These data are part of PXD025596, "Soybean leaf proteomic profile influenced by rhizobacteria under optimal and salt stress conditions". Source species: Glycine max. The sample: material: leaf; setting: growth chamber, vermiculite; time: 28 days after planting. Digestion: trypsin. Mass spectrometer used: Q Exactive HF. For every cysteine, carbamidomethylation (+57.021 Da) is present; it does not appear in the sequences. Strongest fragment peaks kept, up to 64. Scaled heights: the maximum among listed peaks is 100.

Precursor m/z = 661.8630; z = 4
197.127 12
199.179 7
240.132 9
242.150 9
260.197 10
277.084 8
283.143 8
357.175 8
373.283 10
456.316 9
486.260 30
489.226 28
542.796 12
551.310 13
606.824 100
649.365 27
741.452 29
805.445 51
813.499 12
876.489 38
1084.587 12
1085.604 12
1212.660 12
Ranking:
  IGHLGHLNELQLLGCLAGVEM[+15.9949]ILK (90%)
Mods: oxidation on M21
Calculated mass: 2643.4240 Da
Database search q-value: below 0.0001
Annotated peaks: 260.20 y2 | 373.28 y3 | 649.37 y5 | 805.45 y7 | 876.49 y8 | 486.26 b9^2 | 1084.59 b10 | 542.80 b10^2 | 1212.66 b11 | 606.82 b11^2 | 456.32 y4-CH4SO | 741.45 y7-CH4SO | 1085.60 y10-CH4SO | 242.15 int(LQ) | 277.08 int(EM[+15.9949]) | 357.18 int(LNE)